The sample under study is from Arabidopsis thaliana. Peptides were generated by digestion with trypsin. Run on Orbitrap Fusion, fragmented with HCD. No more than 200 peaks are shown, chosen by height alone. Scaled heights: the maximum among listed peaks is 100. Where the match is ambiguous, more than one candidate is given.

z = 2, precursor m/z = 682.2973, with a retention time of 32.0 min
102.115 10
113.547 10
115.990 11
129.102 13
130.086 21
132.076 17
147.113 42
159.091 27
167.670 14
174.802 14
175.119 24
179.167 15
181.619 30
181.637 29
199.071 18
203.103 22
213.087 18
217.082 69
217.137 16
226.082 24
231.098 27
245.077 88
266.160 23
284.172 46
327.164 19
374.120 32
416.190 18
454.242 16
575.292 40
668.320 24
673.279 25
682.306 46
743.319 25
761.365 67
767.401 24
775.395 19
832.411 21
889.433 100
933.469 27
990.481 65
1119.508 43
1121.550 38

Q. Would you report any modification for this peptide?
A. No, there is none to report.

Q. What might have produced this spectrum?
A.
1. DEETGAWYQHK [very high, 99%]

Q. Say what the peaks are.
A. y(7)+ = 889.433, b(2)+ = 245.077, a(2)+ = 217.082, y(8)+ = 990.481, y(2)+ = 284.172, y(1)+ = 147.113, y(4)+ = 575.292, b(3)+ = 374.120, imm. W = 159.091, int ET = 231.098, y(2)-H2O+ = 266.160, int ET-CO = 203.103, y(1)-NH3+ = 130.086, y(6)+ = 832.411, int TGAW = 416.190, int ET-H2O = 213.087, y(1)-H2O+ = 129.102

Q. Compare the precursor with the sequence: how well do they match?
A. The m/z calculates to 682.2993, so the error is -2.9 ppm.